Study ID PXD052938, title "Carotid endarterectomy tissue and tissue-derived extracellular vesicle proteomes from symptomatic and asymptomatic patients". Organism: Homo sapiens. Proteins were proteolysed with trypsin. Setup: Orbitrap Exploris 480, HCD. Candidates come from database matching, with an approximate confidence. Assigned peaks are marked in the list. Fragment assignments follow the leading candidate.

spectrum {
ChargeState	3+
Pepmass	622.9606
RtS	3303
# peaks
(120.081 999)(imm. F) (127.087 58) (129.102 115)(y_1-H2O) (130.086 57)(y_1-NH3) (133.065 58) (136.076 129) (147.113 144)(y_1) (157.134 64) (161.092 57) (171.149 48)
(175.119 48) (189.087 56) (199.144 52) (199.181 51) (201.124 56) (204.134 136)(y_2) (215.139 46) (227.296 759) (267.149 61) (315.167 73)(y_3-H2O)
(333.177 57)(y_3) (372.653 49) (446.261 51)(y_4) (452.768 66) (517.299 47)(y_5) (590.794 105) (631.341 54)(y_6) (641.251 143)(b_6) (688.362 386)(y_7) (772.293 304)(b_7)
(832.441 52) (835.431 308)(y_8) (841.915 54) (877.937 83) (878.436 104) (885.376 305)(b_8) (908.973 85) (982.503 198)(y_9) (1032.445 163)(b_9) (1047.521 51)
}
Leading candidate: TEHGSEMLFFGNAIEGK
Estimated probability: 99%
Chemical formula: C82H123N21O27S
Theoretical neutral mass: 1865.8618 Da
Precursor error: -1.0 ppm
Explained intensity: 62%
Protein: Apolipoprotein B-100 (APOB, P04114)
Neutral mass: 1865.860 Da
Order not shown by the fragments: T1-E6